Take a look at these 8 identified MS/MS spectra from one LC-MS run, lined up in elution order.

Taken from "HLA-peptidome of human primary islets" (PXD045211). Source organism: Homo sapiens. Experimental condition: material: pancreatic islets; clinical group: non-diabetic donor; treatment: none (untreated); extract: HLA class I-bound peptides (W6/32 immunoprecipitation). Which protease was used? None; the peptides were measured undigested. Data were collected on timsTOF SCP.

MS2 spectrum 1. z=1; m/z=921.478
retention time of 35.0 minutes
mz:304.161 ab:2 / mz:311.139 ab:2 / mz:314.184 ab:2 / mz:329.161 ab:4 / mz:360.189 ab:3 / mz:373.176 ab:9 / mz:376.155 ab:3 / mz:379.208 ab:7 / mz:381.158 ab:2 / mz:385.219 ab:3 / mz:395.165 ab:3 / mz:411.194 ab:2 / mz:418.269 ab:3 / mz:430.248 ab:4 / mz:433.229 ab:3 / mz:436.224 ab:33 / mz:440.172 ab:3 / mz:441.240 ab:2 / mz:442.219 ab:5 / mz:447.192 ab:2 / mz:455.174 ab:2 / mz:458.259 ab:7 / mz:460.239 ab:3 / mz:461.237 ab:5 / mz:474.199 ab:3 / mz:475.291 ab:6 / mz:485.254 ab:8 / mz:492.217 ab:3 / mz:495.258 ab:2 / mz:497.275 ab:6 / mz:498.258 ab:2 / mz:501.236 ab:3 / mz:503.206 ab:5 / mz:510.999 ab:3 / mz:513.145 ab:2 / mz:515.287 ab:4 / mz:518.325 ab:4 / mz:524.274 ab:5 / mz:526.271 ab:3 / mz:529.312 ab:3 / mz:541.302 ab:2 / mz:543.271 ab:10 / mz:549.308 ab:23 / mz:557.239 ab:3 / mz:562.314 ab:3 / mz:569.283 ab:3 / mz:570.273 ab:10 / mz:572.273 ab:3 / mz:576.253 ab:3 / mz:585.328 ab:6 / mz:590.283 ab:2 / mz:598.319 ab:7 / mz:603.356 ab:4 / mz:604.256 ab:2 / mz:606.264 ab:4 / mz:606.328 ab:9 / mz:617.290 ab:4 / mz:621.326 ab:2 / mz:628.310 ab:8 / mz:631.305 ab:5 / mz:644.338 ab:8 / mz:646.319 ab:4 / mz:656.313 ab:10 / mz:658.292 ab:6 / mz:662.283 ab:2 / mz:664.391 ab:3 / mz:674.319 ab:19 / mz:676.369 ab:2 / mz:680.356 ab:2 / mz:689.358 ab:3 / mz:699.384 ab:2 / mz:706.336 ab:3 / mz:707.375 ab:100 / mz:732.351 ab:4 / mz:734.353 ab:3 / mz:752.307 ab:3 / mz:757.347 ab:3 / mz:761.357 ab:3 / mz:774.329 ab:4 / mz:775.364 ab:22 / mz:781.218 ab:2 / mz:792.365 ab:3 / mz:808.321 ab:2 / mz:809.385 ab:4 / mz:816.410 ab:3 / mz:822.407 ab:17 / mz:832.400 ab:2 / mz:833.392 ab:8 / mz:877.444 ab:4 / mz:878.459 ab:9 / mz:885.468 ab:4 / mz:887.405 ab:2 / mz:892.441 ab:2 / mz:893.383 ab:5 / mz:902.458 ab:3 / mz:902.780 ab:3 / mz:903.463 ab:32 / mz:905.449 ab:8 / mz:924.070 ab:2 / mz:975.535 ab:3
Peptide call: VDTGIGMTK
ID confidence: firm, 99%
Share of listed intensity explained: 49%
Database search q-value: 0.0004
Fragment matches:
b(4)	373.176
y(3)	379.208
y(4)	436.224
a(6)	515.287
b(6)	543.271
y(5)	549.308
y(6)	606.328
a(7)	646.319
b(7)-H2O	656.313
b(7)	674.319
y(7)-H2O	689.358
y(7)	707.375
b(8)-H2O	757.347
b(8)	775.364
y(8)	822.407
p-H2O	903.463

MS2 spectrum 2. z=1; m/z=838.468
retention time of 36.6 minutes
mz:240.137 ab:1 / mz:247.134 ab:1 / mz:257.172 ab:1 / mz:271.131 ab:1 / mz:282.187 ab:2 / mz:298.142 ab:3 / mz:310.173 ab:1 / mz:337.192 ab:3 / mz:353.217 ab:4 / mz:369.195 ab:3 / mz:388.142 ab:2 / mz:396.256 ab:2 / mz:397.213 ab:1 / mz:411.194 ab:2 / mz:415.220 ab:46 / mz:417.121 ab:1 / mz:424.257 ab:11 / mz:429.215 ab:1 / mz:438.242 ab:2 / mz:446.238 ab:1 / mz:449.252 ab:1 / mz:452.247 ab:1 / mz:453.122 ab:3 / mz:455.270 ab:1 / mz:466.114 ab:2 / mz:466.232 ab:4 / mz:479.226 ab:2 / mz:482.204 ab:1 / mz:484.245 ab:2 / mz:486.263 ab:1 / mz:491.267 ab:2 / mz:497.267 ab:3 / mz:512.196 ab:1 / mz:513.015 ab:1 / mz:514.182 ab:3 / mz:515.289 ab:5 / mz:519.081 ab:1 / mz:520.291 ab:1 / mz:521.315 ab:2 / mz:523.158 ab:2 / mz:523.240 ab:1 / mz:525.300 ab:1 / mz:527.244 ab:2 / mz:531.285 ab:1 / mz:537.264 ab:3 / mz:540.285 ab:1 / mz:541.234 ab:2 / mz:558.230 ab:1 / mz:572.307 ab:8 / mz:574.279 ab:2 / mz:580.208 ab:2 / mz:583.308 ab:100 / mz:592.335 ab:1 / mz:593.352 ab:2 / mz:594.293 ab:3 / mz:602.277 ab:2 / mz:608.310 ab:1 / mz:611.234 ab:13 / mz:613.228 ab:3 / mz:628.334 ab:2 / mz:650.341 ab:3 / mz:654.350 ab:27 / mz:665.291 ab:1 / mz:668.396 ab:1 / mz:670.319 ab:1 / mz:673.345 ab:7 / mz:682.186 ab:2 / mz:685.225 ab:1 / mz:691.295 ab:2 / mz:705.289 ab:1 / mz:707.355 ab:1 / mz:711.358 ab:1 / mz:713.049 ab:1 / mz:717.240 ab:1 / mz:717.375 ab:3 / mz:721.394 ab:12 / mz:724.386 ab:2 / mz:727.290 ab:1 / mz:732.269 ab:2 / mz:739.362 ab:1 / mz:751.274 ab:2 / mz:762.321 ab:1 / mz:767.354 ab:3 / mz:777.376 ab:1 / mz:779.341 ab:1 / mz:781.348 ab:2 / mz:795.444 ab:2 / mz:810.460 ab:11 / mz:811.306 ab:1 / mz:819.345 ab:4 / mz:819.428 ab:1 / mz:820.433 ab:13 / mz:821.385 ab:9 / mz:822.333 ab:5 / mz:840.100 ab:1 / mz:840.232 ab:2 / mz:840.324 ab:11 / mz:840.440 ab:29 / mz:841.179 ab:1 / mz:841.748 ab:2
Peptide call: ALAPAPAEV
ID confidence: firm, 99%
Share of listed intensity explained: 51%
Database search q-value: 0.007
Fragment matches:
internal-APA	240.137
y(2)	247.134
internal-LAP	282.187
internal-PAE	298.142
internal-APAP	337.192
b(4)	353.217
a(5)	396.256
y(4)-H2O	397.213
y(4)	415.220
b(5)	424.257
internal-PAPAE	466.232
y(5)	486.263
b(6)	521.315
y(6)	583.308
b(7)	592.335
y(7)	654.350
b(8)	721.394
p-H2O	820.433

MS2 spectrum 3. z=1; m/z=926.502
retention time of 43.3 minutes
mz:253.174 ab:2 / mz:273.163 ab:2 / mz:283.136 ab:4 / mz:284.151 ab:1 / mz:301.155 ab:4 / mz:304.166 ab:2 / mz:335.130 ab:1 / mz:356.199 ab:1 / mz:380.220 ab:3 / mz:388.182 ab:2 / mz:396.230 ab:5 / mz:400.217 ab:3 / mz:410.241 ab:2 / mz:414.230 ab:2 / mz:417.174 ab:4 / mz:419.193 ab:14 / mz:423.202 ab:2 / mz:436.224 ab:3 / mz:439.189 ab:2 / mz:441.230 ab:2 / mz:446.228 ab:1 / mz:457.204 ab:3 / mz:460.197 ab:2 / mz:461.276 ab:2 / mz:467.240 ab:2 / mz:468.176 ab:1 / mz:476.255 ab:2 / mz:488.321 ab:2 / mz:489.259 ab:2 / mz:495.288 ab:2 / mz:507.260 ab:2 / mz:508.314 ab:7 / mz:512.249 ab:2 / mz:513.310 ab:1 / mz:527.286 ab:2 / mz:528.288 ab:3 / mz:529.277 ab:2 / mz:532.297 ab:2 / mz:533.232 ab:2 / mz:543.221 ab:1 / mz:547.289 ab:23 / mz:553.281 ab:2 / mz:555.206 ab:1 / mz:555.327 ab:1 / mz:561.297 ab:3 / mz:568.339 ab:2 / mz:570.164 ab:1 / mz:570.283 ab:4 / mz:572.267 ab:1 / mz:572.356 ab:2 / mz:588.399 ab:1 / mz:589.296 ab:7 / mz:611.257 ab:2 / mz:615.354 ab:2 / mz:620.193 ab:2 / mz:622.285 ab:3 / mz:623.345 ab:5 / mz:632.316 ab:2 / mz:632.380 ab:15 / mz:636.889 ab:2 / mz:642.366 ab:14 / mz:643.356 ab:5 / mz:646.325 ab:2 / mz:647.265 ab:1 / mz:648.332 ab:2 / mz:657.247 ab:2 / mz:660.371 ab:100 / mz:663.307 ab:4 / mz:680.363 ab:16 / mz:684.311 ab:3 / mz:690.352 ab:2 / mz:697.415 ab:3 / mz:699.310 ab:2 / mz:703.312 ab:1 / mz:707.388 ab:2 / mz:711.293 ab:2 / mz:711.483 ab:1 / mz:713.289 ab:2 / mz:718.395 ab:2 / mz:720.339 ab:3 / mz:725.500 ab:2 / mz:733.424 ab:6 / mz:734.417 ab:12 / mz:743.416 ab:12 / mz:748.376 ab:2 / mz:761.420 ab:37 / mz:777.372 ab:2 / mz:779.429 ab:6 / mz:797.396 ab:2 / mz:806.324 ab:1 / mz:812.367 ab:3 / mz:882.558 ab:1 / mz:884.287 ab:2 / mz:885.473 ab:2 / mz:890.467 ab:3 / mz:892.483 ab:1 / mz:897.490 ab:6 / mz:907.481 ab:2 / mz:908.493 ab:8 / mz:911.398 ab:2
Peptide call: FVGDKITF
ID confidence: firm, 99%
Share of listed intensity explained: 60%
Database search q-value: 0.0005
Fragment matches:
internal-GDK	301.155
b(3)	304.166
y(3)	380.220
internal-VGDK	400.217
internal-GDKI	414.230
b(4)	419.193
y(4)	508.314
b(5)-H2O	529.277
b(5)	547.289
y(5)	623.345
a(6)	632.380
b(6)-H2O	642.366
b(6)	660.371
y(6)	680.363
a(7)	733.424
b(7)-H2O	743.416
b(7)	761.420
y(7)	779.429
p-H2O	908.493

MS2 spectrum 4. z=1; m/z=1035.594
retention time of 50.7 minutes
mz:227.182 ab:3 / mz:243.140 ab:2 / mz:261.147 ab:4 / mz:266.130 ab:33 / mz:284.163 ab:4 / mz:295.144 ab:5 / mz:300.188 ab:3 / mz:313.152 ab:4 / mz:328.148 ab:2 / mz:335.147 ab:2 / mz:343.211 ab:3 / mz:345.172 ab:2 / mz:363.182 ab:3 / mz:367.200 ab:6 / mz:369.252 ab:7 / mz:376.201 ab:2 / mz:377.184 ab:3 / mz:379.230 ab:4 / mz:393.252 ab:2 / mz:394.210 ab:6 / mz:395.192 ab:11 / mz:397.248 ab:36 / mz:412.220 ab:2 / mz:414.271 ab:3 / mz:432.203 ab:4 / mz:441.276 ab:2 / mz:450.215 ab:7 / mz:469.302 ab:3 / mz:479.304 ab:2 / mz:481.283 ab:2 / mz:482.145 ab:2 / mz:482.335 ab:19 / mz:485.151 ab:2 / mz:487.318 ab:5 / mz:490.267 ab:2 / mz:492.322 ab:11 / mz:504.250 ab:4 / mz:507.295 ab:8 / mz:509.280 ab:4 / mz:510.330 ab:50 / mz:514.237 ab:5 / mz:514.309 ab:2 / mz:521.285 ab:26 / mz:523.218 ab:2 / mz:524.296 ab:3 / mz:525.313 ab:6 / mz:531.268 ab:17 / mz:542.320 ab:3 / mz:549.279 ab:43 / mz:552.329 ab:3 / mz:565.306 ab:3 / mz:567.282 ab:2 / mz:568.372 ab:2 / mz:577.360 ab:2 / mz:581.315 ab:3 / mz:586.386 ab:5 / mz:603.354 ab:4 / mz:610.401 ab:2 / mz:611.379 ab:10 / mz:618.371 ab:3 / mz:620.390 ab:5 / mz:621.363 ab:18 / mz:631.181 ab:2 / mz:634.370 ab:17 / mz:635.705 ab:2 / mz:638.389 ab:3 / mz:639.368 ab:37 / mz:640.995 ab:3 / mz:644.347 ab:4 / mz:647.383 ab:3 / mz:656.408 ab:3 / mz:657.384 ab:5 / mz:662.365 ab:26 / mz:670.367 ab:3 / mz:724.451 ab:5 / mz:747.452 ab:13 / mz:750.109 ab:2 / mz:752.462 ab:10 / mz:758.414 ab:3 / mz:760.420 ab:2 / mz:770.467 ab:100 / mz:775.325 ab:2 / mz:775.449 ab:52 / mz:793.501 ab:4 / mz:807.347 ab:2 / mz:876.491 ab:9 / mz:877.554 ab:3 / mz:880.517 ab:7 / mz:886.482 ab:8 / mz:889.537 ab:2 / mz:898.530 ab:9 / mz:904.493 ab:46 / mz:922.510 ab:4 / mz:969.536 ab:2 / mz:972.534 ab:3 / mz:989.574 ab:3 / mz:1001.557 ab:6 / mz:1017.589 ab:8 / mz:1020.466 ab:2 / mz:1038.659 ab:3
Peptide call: HQPSVLLEL
ID confidence: firm, 99%
Share of listed intensity explained: 70%
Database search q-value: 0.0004
Fragment matches:
y(2)-H2O	243.140
y(2)	261.147
b(2)	266.130
internal-PSV	284.163
internal-QPS-H2O	295.144
internal-QPS	313.152
b(3)	363.182
internal-PSVL	397.248
internal-QPSV	412.220
b(4)-H2O	432.203
b(4)	450.215
y(4)-H2O	469.302
y(4)	487.318
internal-PSVLL	510.330
a(5)	521.285
b(5)-H2O	531.268
b(5)	549.279
y(5)-H2O	568.372
y(5)	586.386
a(6)	634.370
internal-PSVLLE	639.368
b(6)-H2O	644.347
b(6)	662.365
a(7)	747.452
y(7)-H2O	752.462
b(7)-NH3	758.414
y(7)	770.467
b(7)	775.449
a(8)	876.491
y(8)-H2O	880.517
b(8)-H2O	886.482
y(8)	898.530
b(8)	904.493
p-H2O	1017.589

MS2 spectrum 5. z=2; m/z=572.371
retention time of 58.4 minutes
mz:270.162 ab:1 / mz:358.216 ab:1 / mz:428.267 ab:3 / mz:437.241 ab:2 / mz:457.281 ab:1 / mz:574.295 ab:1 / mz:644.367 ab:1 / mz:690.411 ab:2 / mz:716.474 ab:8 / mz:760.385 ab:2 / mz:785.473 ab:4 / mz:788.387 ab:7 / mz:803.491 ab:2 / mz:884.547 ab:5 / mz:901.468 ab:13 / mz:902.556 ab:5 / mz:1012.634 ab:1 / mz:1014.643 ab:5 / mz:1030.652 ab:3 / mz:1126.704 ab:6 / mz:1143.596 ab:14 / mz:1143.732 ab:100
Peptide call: KLWPLFVKL
ID confidence: good, 90%
Share of listed intensity explained: 67%
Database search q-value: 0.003
Fragment matches:
b(3)	428.267
y(6)	716.474
b(6)	785.473
b(7)	884.547
y(7)	902.556
b(8)	1012.634
p	1143.732

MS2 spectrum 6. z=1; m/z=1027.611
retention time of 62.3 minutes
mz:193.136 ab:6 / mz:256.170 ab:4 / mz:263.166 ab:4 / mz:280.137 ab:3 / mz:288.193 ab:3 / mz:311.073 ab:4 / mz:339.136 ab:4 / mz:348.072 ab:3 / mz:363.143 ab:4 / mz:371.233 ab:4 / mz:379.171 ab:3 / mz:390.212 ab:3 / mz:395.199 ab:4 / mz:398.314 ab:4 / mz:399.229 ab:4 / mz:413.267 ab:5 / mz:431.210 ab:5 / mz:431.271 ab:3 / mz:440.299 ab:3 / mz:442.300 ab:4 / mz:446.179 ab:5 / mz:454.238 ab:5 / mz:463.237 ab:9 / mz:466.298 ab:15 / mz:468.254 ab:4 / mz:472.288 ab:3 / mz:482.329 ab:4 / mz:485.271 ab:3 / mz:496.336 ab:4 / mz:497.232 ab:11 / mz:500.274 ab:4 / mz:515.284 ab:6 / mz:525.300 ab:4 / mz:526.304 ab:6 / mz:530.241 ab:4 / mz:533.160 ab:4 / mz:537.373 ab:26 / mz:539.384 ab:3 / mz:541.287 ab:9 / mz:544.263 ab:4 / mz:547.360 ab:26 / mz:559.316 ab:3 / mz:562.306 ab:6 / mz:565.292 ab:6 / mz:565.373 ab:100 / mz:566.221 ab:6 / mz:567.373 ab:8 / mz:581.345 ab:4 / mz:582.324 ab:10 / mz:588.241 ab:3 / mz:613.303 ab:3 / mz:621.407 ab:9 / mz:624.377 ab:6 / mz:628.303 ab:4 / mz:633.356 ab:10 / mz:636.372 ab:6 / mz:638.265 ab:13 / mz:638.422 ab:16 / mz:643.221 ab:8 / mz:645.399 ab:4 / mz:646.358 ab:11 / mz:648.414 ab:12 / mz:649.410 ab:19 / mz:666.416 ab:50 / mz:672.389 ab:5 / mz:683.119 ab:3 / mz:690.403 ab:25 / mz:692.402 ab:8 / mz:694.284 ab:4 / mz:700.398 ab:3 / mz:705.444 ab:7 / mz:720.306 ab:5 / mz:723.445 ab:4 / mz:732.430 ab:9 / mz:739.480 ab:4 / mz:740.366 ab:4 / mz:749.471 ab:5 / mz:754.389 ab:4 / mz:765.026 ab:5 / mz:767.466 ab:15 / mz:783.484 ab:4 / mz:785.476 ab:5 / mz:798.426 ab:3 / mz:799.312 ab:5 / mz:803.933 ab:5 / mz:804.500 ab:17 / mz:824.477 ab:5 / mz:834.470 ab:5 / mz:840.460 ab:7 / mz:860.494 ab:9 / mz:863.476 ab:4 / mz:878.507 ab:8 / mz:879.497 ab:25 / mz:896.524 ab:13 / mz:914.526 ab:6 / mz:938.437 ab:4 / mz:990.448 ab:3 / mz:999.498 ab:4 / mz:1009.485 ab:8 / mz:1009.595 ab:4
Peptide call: (pyro)-QILKVTTEL
ID confidence: firm, 99%
Share of listed intensity explained: 46%
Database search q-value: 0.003
Fragment matches:
internal-VTTE	431.210
internal-LKVT	442.300
y(4)	463.237
b(4)	466.298
a(5)	537.373
b(5)-H2O	547.360
y(5)	562.306
b(5)	565.373
a(6)	638.422
b(6)-H2O	648.414
b(6)	666.416
y(6)-H2O	672.389
y(6)	690.403
a(7)	739.480
b(7)	767.466
y(7)-H2O	785.476
b(8)-H2O	878.507
b(8)-NH3	879.497
b(8)	896.524
p-H2O	1009.595

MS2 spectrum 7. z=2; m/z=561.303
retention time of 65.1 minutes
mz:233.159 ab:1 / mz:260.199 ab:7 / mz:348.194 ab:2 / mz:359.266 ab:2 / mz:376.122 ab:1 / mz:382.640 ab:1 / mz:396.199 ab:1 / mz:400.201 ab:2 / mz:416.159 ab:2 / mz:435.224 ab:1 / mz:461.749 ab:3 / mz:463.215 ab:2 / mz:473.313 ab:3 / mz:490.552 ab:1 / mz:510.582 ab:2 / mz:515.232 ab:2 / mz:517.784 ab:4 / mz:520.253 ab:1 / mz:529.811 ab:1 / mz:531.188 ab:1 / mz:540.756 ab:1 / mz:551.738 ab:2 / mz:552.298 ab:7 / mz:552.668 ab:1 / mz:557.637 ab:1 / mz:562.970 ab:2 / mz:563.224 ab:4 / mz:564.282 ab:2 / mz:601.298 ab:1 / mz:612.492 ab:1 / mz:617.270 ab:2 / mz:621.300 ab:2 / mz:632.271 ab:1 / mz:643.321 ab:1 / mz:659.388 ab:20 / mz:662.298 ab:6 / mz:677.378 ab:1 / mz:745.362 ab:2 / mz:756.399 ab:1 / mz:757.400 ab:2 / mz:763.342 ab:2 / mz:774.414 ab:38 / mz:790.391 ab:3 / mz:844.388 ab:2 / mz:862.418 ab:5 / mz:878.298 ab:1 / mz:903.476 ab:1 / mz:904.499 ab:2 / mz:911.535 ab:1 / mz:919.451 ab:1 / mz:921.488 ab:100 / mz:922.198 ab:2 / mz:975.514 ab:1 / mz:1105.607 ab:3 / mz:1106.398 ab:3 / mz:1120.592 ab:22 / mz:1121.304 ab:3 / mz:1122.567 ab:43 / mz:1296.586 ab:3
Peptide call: SLFDWNVKL
ID confidence: firm, 99%
Share of listed intensity explained: 62%
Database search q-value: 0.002
Fragment matches:
y(2)	260.199
b(3)	348.194
y(3)	359.266
internal-WNV	400.201
internal-DWN	416.159
a(4)	435.224
b(4)	463.215
y(4)	473.313
internal-DWNV	515.232
y(8)++	517.784
p-H2O++	552.298
internal-FDWN	563.224
y(5)	659.388
y(6)-H2O	756.399
y(6)-NH3	757.400
b(6)	763.342
y(6)	774.414
b(7)-H2O	844.388
b(7)	862.418
y(7)-H2O	903.476
y(7)	921.488

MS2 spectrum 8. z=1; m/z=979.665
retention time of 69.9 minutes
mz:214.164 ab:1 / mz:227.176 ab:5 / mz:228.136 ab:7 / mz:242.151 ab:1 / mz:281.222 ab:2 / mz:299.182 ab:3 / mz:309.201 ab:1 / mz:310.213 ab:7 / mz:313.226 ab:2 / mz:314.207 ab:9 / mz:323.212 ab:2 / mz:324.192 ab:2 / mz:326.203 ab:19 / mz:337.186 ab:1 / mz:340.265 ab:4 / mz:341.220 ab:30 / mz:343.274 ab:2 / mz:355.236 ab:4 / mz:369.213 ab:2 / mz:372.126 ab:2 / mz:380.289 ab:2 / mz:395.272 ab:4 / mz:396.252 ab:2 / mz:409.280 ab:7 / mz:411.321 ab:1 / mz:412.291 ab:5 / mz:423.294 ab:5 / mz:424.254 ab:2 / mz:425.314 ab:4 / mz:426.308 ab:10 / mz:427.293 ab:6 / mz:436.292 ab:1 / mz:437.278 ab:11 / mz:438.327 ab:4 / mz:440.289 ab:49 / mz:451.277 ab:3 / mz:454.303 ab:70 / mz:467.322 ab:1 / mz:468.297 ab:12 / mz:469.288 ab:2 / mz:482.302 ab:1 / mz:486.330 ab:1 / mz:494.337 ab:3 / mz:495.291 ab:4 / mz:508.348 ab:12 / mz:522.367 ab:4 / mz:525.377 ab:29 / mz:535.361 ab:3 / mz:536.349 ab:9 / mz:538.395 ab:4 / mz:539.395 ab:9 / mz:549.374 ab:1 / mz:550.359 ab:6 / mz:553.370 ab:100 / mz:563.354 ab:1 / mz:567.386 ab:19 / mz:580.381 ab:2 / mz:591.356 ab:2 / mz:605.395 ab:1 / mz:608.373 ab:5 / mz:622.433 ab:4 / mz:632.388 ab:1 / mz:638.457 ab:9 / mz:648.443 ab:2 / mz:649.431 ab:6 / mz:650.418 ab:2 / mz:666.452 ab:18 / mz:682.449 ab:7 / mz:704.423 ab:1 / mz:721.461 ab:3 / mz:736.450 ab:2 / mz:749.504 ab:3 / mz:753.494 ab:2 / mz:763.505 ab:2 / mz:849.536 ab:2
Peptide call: ILVQVIPVV
ID confidence: firm, 99%
Share of listed intensity explained: 68%
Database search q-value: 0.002
Fragment matches:
b(2)	227.176
internal-VQ	228.136
internal-VIP	310.213
y(3)	314.207
internal-LVQ	341.220
y(4)-H2O	409.280
a(4)	426.308
y(4)	427.293
b(4)-H2O	436.292
b(4)-NH3	437.278
internal-LVQV	440.289
b(4)	454.303
a(5)	525.377
b(5)-H2O	535.361
b(5)-NH3	536.349
b(5)	553.370
a(6)	638.457
b(6)-H2O	648.443
b(6)-NH3	649.431
b(6)	666.452
y(7)-NH3	736.450
y(7)	753.494
b(7)	763.505
y(8)-NH3	849.536